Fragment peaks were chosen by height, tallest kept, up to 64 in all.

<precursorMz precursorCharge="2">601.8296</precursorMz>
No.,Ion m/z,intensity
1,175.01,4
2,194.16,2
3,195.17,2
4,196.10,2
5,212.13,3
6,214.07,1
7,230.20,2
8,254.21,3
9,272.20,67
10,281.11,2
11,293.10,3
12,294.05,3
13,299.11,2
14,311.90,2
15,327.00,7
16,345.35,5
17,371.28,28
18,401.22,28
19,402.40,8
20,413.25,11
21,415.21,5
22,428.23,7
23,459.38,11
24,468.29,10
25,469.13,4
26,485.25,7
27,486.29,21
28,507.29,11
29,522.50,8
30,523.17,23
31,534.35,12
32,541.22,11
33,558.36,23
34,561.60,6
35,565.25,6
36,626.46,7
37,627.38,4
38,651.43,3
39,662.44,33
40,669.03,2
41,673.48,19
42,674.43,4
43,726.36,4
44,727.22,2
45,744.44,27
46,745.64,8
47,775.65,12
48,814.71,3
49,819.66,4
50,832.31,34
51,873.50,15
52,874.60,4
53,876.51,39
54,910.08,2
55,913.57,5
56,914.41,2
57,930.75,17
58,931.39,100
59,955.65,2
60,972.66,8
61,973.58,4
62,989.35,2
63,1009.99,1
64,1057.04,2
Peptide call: [+27.9949]-QGITIQYVPR
Certainty: 90%
PTMs: formylation on the N-terminus; Calculated monoisotopic mass: 1201.6455 Da; Intensity explained: 55%; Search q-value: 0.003; Species: Bacillus subtilis; Observed mass: 1201.645 Da; Order not fixed by the main ion series: Q1-G2
Fragment ions: 175.01: y1, 272.20: y2, 371.28: y3, 534.35: y4, 662.44: y5, 775.65: y6, 876.51: y7, 214.07: b2, 428.23: b4, 541.22: b5, 832.31: b7, 931.39: b8, 254.21: y2-H2O, 972.66: y8-NH3, 486.29: y8-H2O^2, 196.10: b2-H2O, 651.43: b6-H2O, 913.57: b8-H2O, 299.11: a3, 973.58: y8-NH3 isotope

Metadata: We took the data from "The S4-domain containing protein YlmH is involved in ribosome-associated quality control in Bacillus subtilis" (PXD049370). Sampled organism(s): Bacillus subtilis subsp. subtilis str. 168. FLAG-tagged protein pulled down with anti-FLAG M2 beads from LB-grown cells, SDS-PAGE, in-gel trypsin digestion, C18 cleanup; Easy-nLC 1200, 50 cm C18 column, 60 min gradient, Q Exactive Plus, HCD, label-free. For digestion, trypsin was used. Instrument used: Q Exactive Plus. MS2 resolution: low (0.5 m/z tolerance).